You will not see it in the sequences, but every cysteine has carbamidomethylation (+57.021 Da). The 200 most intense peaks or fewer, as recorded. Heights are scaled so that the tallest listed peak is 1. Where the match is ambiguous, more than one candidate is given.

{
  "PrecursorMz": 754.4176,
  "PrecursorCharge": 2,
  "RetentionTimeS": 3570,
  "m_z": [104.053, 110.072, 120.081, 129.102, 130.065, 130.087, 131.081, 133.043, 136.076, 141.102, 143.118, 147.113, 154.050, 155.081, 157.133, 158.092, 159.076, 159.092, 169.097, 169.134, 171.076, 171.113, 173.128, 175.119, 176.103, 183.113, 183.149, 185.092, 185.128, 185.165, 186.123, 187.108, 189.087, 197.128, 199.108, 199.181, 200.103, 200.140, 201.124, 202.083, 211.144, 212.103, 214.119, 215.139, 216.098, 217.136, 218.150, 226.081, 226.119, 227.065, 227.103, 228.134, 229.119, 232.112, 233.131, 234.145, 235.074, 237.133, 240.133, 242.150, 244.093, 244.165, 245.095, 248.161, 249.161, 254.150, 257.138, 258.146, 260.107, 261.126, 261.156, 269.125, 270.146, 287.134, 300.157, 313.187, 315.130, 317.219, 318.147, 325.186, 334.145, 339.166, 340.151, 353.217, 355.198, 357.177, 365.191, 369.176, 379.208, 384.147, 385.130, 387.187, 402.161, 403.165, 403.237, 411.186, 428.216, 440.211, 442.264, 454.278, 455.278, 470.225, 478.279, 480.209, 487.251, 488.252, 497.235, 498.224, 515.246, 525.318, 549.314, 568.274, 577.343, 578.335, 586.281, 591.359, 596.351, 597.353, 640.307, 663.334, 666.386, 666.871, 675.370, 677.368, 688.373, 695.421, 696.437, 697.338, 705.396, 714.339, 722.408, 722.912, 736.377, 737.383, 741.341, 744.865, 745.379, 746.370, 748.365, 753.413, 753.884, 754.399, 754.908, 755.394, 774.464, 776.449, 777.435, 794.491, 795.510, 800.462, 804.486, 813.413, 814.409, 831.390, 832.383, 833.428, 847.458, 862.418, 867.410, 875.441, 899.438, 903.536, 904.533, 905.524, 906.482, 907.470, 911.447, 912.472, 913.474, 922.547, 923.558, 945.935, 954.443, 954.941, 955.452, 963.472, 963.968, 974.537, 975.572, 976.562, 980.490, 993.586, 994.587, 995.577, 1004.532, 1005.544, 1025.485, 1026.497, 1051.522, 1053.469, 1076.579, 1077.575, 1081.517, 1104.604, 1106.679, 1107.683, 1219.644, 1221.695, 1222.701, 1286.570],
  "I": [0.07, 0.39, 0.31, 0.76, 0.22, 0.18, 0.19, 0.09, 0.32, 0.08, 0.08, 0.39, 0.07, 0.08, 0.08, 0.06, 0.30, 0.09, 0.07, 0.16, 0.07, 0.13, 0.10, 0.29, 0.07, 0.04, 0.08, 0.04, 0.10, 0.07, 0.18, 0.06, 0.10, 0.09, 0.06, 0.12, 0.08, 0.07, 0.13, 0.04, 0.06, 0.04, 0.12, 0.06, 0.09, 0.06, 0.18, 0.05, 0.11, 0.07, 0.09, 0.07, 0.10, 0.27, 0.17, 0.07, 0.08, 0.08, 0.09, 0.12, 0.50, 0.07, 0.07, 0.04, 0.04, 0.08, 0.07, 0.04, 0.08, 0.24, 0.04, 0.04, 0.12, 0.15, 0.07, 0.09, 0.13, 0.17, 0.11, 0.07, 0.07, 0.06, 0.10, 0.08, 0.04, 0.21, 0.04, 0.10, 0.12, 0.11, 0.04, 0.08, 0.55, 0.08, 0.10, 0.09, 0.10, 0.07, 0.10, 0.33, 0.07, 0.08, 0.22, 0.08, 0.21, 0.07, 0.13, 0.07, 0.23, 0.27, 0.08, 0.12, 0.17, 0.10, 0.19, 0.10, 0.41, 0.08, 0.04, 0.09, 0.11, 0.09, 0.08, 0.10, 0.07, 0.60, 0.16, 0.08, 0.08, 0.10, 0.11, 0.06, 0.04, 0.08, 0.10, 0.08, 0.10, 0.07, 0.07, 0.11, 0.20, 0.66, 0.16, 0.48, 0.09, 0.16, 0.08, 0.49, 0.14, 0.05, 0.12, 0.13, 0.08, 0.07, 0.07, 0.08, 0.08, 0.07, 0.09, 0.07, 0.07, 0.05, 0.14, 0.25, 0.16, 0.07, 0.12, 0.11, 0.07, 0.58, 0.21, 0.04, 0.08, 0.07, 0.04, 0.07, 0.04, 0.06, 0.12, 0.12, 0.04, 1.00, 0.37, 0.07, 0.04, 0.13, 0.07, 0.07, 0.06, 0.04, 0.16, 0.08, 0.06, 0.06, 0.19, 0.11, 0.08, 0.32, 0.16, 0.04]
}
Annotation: y1 = 147.113, y2 = 218.150, y3 = 317.219, y4 = 454.278, y5 = 525.318, y6 = 596.351, y7 = 695.421, y8 = 794.491, y9 = 922.547, y10 = 993.586, y11 = 1106.679, y12 = 1221.695, b2 = 159.076, b3 = 287.134, b4 = 402.161, b5 = 515.246, b6 = 586.281, b7 = 714.339, b8 = 813.413, b9 = 912.472, y1-18 = 129.102, y1-17 = 130.087, y2-18 = 200.140, y2-17 = 201.124, y9-17 = 905.524, y10-17 = 976.562, y13-17^2 = 666.871, b3-18 = 269.125, b4-18 = 384.147, b4-17 = 385.130, b5-18 = 497.235, b5-17 = 498.224, b6-18 = 568.274, a2 = 131.081, a5 = 487.251, int VA-28 = 143.118, int LA-28 = 157.133, int VA = 171.113, int LA = 185.128, int AQ = 200.103, int QD-28 = 216.098, int QV = 228.134, int DL = 229.119, int HV = 237.133, int VAA = 242.150, int QD = 244.093, int DLA = 300.157, int LAQ = 313.187, int AQD = 315.130, int QDL = 357.177, int VAAH = 379.208, int AQDL = 428.216, Imm-H = 110.072, int QD isotope = 245.095, b4 isotope = 403.165, y4 isotope = 455.278, a5 isotope = 488.252, y6 isotope = 597.353, b8 isotope = 814.409, b9 isotope = 913.474, y9 isotope = 923.558, y10 isotope = 994.587, y11 isotope = 1107.683, y12 isotope = 1222.701
Top hit: SAQDLAQVVAAHVAK
Probability correct: 0.99
Lower-ranked matches: n/a
Molecular formula: C65H110N20O21
Calculated monoisotopic mass: 1506.8154 Da
Precursor mass error: +3.5 ppm
Share of listed intensity explained: 49%
Cleavages seen: 13 of 14
Source protein: D-3-phosphoglycerate dehydrogenase (100116297, A0A7M7G255)
Organism: Nasonia vitripennis
Observed mass: 1506.821 Da

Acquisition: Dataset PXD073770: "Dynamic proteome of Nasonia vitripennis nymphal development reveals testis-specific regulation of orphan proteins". The sample was prepared from Nasonia vitripennis. enzyme=trypsin. Measured on Q Exactive HF.